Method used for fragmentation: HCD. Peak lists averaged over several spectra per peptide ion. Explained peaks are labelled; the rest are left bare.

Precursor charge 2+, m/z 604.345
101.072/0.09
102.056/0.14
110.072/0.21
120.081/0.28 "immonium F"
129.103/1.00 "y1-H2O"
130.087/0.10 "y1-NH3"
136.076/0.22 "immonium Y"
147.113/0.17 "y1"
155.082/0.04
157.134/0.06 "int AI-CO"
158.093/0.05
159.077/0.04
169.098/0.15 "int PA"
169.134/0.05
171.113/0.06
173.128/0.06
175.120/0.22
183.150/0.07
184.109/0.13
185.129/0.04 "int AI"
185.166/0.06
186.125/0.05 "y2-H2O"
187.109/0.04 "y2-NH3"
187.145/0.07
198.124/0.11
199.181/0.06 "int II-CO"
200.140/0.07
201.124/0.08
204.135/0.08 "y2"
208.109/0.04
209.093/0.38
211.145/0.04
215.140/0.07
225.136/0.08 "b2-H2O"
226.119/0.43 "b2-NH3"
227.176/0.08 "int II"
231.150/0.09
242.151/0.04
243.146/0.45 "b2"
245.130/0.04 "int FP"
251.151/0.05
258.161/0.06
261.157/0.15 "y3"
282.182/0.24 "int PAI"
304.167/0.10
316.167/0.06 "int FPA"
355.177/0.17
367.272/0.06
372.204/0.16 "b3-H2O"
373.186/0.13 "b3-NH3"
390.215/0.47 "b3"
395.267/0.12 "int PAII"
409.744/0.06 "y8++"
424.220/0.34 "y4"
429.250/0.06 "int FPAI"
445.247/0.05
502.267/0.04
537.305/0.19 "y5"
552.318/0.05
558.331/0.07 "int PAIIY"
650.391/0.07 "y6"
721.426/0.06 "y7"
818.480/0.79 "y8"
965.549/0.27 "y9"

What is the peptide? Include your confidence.
NKFPAIIYGGK
Confidence: 99%

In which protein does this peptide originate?
Large ribosomal subunit protein bL25 (rplY, P68919), residues 24 to 34.